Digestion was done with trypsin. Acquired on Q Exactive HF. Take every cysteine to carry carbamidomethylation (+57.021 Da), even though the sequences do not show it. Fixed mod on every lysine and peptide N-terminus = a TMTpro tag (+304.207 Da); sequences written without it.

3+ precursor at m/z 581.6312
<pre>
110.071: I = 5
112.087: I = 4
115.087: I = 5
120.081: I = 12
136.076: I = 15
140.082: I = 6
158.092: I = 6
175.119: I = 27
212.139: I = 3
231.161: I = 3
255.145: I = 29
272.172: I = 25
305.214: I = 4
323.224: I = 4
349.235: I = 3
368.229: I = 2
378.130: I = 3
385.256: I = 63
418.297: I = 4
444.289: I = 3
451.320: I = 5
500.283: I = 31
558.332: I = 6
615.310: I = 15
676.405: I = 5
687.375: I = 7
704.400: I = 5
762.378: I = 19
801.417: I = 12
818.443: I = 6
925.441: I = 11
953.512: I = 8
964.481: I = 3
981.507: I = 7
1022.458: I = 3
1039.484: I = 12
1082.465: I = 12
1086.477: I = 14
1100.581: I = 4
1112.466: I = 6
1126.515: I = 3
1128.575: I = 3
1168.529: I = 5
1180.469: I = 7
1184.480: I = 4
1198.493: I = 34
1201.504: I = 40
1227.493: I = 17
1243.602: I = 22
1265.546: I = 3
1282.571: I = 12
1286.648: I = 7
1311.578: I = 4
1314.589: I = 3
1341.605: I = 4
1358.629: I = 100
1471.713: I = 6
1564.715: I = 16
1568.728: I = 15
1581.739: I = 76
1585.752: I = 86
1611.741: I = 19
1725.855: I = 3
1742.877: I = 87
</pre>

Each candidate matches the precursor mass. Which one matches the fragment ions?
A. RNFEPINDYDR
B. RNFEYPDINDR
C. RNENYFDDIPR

Option C: RNENYFDDIPR. Count the b and y ions that match: 4 for A, 4 for B and 18 for C.

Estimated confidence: 99%
Assigned peaks:
| m/z | ion |
|---|---|
| 112.087 | imm(R-NH3) |
| 120.081 | imm(F) |
| 136.076 | imm(Y) |
| 158.092 | y1-NH3 |
| 175.119 | y1 |
| 231.161 | b1++ |
| 255.145 | y2-NH3 |
| 272.172 | y2 |
| 305.214 | tag ion |
| 368.229 | y3-NH3 |
| 378.130 | internal FDD |
| 385.256 | y3 |
| 500.283 | y4 |
| 558.332 | b2-NH3 |
| 615.310 | y5 |
| 676.405 | a3 |
| 687.375 | b3-NH3 |
| 704.400 | b3 |
| 762.378 | y6 |
| 801.417 | b4-NH3 |
| 818.443 | b4 |
| 925.441 | y7 |
| 953.512 | a5 |
| 964.481 | b5-NH3 |
| 981.507 | b5 |
| 1022.458 | y8-NH3 |
| 1039.484 | y8 |
| 1100.581 | a6 |
| 1128.575 | b6 |
| 1168.529 | y9 |
| 1243.602 | b7 |
| 1265.546 | y10-NH3 |
| 1282.571 | y10 |
| 1341.605 | b8-NH3 |
| 1358.629 | b8 |
| 1471.713 | b9 |
| 1742.877 | precursor |